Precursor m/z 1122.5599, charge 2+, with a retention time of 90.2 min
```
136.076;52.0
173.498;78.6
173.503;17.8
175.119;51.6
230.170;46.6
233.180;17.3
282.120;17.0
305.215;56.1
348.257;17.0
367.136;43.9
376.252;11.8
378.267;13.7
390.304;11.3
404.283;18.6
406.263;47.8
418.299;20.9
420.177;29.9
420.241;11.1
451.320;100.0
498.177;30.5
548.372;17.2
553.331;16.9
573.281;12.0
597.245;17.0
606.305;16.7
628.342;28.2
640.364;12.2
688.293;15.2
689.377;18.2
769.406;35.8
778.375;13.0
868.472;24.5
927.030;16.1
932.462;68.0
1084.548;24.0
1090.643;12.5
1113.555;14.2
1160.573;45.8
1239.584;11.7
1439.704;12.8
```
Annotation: y1 175.119; cleaved tag 305.215; a1 378.267; b1 406.263; b2 553.331; y5-NH3 573.281; b3 640.364; y6 689.377; b4 769.406; b5 868.472; y8 932.462; b7 1084.548; parent-H2O(2+) 1113.555; y10 1160.573
Candidate peptides:
  (+304.21)-TFSEVTDLDNEVNGMLR	99%
Modifications: a TMTpro tag on the N-terminus; Elemental formula: C89[13C]7H155N23[15N]2O34S; Calculated mass: 2243.1065 Da; Mass error: -0.5 ppm; Bond coverage: 9 of 16; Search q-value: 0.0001; Source protein: Laminin subunit gamma-1 (Lamc1, F1MAA7); Measured neutral mass: 2243.105 Da; Stretches of unproven order: T6-D7, L8-D9, N10-E11, V12-L16

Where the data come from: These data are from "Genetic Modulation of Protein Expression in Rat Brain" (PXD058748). The sample was taken from Rattus norvegicus. Experimental condition: material: whole brain. The digest was prepared with trypsin. Mass spectrometer Orbitrap Fusion, fragmentation HCD.